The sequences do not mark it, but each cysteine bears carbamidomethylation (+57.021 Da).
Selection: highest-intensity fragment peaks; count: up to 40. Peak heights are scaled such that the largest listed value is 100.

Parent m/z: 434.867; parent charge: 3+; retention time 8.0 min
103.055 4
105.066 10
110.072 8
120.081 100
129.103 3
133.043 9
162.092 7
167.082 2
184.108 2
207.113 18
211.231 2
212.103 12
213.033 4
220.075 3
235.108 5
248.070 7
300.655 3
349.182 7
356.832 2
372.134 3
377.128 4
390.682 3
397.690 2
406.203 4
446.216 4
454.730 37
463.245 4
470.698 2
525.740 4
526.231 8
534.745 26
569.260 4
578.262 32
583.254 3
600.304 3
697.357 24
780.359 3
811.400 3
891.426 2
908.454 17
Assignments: y3 +CRK (463.245); y4 +H (600.304); y4^2 (300.655); y5 +P (697.357); y5^2 (349.182); y6 +N (811.400); y6^2 (406.203); y7 +P (908.454); y7^2 (454.730); y8^2 +C (534.745); y8^3 (356.832); y9^2 +S (578.262); b2 +FS (235.108); y1-H2O (129.103); y3-NH3 (446.216); y6-NH3^2 (397.690); y7-NH3 (891.426); y8-NH3^2 (526.231); y9-H2O^2 (569.260); b3-H2O (377.128); a2 (207.113); internal PN-CO (184.108); internal PN (212.103); internal SC-CO (220.075); internal SC (248.070); internal CPN (372.134); H immonium (110.072); F immonium (120.081); C(cam) immonium (133.043)
Plausible peptides: {"FSCPNPHCRK": "99%"}
Modifications: only the fixed ones; Chemical formula: C54H83N19O15S2; Calculated monoisotopic mass: 1301.5757 Da; Explained intensity: 89%; Backbone bonds with an ion: 7 of 9; Protein match: E3 ubiquitin-protein ligase RNF216 (RNF216, Q9NWF9); Location: 621-630; Organism: Homo sapiens; Observed mass: 1301.579 Da; Order not fixed by the main ion series: C8-K10

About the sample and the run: Sample: Homo sapiens. Sample details: strain: U2OS; material: cells; method: Q Exactive HF; fraction: F5. The digestion used trypsin. For these spectra the fragmentation method was HCD.